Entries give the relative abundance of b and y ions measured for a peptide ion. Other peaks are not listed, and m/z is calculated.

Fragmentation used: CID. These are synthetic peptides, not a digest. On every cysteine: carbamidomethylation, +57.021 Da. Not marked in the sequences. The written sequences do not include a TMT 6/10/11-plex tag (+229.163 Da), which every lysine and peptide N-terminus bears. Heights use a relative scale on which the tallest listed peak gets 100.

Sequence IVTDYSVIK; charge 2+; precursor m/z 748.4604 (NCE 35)
343.25:33.01 = b1;
376.28:34.01 = y1;
442.32:26.00 = b2;
489.36:28.00 = y2;
543.37:11.00 = b3;
588.43:13.00 = y3;
658.40:100.00 = b4;
675.46:25.00 = y4;
821.46:20.00 = b5;
838.52:89.99 = y5;
908.49:15.00 = b6;
953.55:17.00 = y6;
1007.56:18.01 = b7;
1054.60:43.99 = y7;
1120.65:27.00 = b8;
1153.67:48.00 = y8

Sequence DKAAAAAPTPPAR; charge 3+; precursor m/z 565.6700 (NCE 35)
175.12:4.00 = y1;
220.63:2.00 = y4²⁺;
319.68:3.00 = y6²⁺;
343.21:2.00 = y3;
345.20:10.00 = b1;
351.73:7.00 = b2²⁺;
387.25:11.00 = b3²⁺;
422.77:45.00 = b4²⁺;
440.26:17.00 = y4;
458.29:38.99 = b5²⁺;
493.81:68.99 = b6²⁺;
497.28:2.00 = y11²⁺;
529.32:100.00 = b7²⁺;
541.31:6.00 = y5;
577.85:3.00 = b8²⁺;
628.37:25.00 = b9²⁺;
638.36:66.99 = y6;
675.91:27.00 = y12²⁺;
676.90:3.00 = b10²⁺;
709.40:15.00 = y7;
725.43:2.00 = b11²⁺;
760.95:8.00 = b12²⁺;
780.44:14.00 = y8;
844.53:1.00 = b4;
851.47:10.00 = y9;
915.57:2.00 = b5;
922.51:4.00 = y10;
986.60:3.00 = b6;
993.55:3.00 = y11;
1057.64:8.00 = b7;
1255.74:2.00 = b9

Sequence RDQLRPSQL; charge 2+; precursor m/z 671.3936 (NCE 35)
386.27:20.59 = b1;
444.25:14.71 = y4;
449.77:29.42 = b5²⁺;
501.30:67.63 = b2;
541.82:8.83 = b7²⁺;
600.35:5.88 = y5;
605.85:97.07 = b8²⁺;
629.36:5.88 = b3;
713.43:8.83 = y6;
742.44:5.88 = b4;
841.49:100.00 = y7;
898.54:14.71 = b5;
956.52:41.19 = y8

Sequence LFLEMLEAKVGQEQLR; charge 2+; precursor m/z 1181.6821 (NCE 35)
343.25:8.00 = b1;
416.26:11.00 = y3;
490.32:32.01 = b2;
545.30:6.00 = y4;
593.86:2.00 = y8²⁺;
603.41:32.01 = b3;
629.38:9.00 = y9²⁺;
673.36:7.00 = y5;
693.90:2.00 = y10²⁺;
730.38:50.00 = y6;
732.45:83.01 = b4;
750.44:4.00 = y11²⁺;
767.46:11.00 = b9²⁺;
815.96:28.00 = y12²⁺;
816.99:11.00 = b10²⁺;
829.45:49.00 = y7;
845.50:5.00 = b11²⁺;
863.49:68.99 = b5;
880.48:4.00 = y13²⁺;
909.53:8.00 = b12²⁺;
937.02:3.00 = y14²⁺;
974.05:13.00 = b13²⁺;
976.57:50.98 = b6;
1010.56:21.00 = y15²⁺;
1038.08:24.00 = b14²⁺;
1094.63:22.00 = b15²⁺;
1105.62:87.99 = b7;
1186.71:10.00 = y8;
1257.75:100.00 = y9;
1386.79:56.98 = y10;
1499.87:38.99 = y11;
1533.91:49.00 = b9;
1630.91:39.99 = y12;
1632.98:36.01 = b10;
1690.00:6.00 = b11;
1759.96:26.00 = y13;
1818.06:8.00 = b12;
1873.04:16.00 = y14;
1947.10:12.00 = b13

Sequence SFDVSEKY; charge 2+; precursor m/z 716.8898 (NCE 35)
317.20:8.00 = b1;
378.21:1.00 = y4²⁺;
464.27:11.00 = b2;
485.26:1.00 = y6²⁺;
539.34:32.01 = y2;
558.79:1.00 = y7²⁺;
579.30:100.00 = b3;
626.35:58.98 = b7²⁺;
668.38:5.00 = y3;
678.37:13.00 = b4;
755.41:21.00 = y4;
765.40:6.00 = b5;
854.48:85.99 = y5;
894.44:21.00 = b6;
969.51:26.00 = y6;
1116.58:14.00 = y7

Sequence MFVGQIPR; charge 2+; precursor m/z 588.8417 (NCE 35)
175.12:10.00 = y1;
257.16:13.00 = y4²⁺;
272.17:18.01 = y2;
285.67:4.00 = y5²⁺;
335.21:2.00 = y6²⁺;
361.21:40.99 = b1;
385.26:7.00 = y3;
508.28:46.00 = b2;
513.31:22.00 = y4;
570.34:62.01 = y5;
607.35:37.01 = b3;
664.37:21.00 = b4;
669.40:37.99 = y6;
792.43:93.02 = b5;
816.47:100.00 = y7;
905.51:87.01 = b6;
1002.56:5.00 = b7

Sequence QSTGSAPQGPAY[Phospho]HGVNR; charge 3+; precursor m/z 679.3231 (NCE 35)
289.16:3.00 = y2;
291.66:1.00 = y5²⁺;
358.23:4.00 = b1;
388.23:2.00 = y3;
413.17:4.00 = y6²⁺;
445.26:14.00 = b2;
448.69:2.00 = y7²⁺;
497.22:37.99 = y8²⁺;
525.73:32.01 = y9²⁺;
546.31:4.00 = b3;
582.31:18.01 = y5;
589.76:10.00 = y10²⁺;
603.33:5.00 = b4;
638.29:68.02 = y11²⁺;
690.36:17.00 = b5;
717.32:1.00 = y13²⁺;
745.83:3.00 = y14²⁺;
761.40:100.00 = b6;
796.36:6.00 = b13²⁺;
824.87:2.00 = b14²⁺;
825.34:11.00 = y6;
839.87:2.00 = y16²⁺;
874.40:7.00 = b15²⁺;
896.38:5.00 = y7;
931.43:8.00 = b16²⁺;
986.51:22.00 = b8;
993.43:25.00 = y8;
1043.53:16.00 = b9;
1050.45:23.00 = y9;
1211.62:1.00 = b11;
1275.56:3.00 = y11

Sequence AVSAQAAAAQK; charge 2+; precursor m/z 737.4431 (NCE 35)
301.21:44.90 = b1;
376.28:61.23 = y1;
400.28:48.97 = b2;
487.31:48.97 = b3;
504.33:53.08 = y2;
558.34:42.85 = b4;
575.37:95.90 = y3;
587.34:4.08 = y10²⁺;
646.41:67.33 = y4;
686.40:89.79 = b5;
717.45:87.74 = y5;
757.44:73.49 = b6;
788.48:79.59 = y6;
828.48:73.49 = b7;
899.51:75.49 = b8;
916.54:44.90 = y7;
970.55:40.82 = b9;
987.58:44.90 = y8;
1074.61:100.00 = y9;
1098.61:32.64 = b10;
1173.68:40.82 = y10

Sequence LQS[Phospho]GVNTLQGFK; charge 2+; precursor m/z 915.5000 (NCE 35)
343.25:18.01 = b1;
376.28:27.00 = y1;
471.31:22.00 = b2;
518.80:1.00 = y7²⁺;
523.34:13.00 = y2;
580.37:39.99 = y3;
596.85:5.00 = y9²⁺;
638.31:2.00 = b3;
695.33:6.00 = b4;
708.42:31.01 = y4;
744.38:4.00 = y11²⁺;
794.40:30.00 = b5;
821.51:73.00 = y5;
908.44:1.00 = b6;
922.56:11.00 = y6;
1036.60:40.99 = y7;
1122.58:2.00 = b8;
1135.67:7.00 = y8;
1192.69:100.00 = y9;
1250.63:18.99 = b9;
1307.66:2.00 = b10;
1359.69:10.00 = y10;
1454.72:11.00 = b11;
1487.75:2.00 = y11

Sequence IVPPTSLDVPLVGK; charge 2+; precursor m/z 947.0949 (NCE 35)
343.25:26.00 = b1;
376.28:3.00 = y1;
433.30:13.00 = y2;
442.32:52.98 = b2;
532.37:6.00 = y3;
539.38:1.00 = b3;
645.45:2.00 = y4;
726.44:50.00 = y12²⁺;
737.48:2.00 = b5;
742.50:58.01 = y5;
775.97:5.00 = y13²⁺;
824.51:3.00 = b6;
841.57:40.99 = y6;
937.59:2.00 = b7;
956.60:6.00 = y7;
1052.62:28.00 = b8;
1069.68:5.00 = y8;
1151.69:15.00 = b9;
1156.71:5.00 = y9;
1257.76:5.00 = y10;
1354.81:10.00 = y11;
1361.82:3.00 = b11;
1451.87:100.00 = y12;
1460.89:5.00 = b12;
1517.91:1.00 = b13;
1550.94:11.00 = y13